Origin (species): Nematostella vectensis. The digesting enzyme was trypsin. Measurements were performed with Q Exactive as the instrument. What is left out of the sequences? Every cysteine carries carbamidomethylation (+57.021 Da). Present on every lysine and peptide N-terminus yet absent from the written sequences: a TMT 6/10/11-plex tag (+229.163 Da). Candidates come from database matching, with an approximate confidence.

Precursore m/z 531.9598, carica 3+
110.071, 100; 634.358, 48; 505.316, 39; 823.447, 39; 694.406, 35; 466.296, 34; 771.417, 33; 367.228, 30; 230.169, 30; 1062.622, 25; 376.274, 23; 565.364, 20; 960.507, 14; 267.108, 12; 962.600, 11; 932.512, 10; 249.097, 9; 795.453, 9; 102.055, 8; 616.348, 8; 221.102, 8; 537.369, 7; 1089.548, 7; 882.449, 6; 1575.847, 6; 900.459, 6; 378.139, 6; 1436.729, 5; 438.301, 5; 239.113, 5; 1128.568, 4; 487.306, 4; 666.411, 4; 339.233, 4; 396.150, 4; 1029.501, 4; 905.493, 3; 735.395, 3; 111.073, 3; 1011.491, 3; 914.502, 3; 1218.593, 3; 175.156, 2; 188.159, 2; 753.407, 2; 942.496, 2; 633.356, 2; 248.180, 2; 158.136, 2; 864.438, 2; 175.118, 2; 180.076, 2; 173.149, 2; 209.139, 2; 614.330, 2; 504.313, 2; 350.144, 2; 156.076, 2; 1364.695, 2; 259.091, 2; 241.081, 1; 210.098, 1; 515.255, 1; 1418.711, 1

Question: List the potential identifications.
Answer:
1. HVVEEHEEK	secure

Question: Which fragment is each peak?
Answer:
  102.055 Imm-E
  110.071 Imm-H
  111.073 Imm-H isotope
  230.169 cleaved tag
  239.113 internal-EH-CO
  241.081 internal-EE-H2O
  249.097 internal-EH-H2O
  259.091 internal-EE
  267.108 internal-EH
  339.233 a1
  367.228 b1
  376.274 y1
  378.139 internal-EEH-H2O
  396.150 internal-EEH
  438.301 a2
  466.296 b2
  487.306 y2-H2O
  505.316 y2
  515.255 y6++
  537.369 a3
  565.364 b3
  616.348 y3-H2O
  634.358 y3
  666.411 a4
  694.406 b4
  753.407 y4-H2O
  771.417 y4
  795.453 a5
  823.447 b5
  882.449 y5-H2O
  900.459 y5
  932.512 a6
  942.496 b6-H2O
  960.507 b6
  1011.491 y6-H2O
  1029.501 y6
  1089.548 b7
  1128.568 y7
  1218.593 b8

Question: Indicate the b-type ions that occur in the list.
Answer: b1, b2, b3, b4, b5, b6, b7 and b8.

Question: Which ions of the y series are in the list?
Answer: y1, y2, y3, y4, y5, y6 and y7.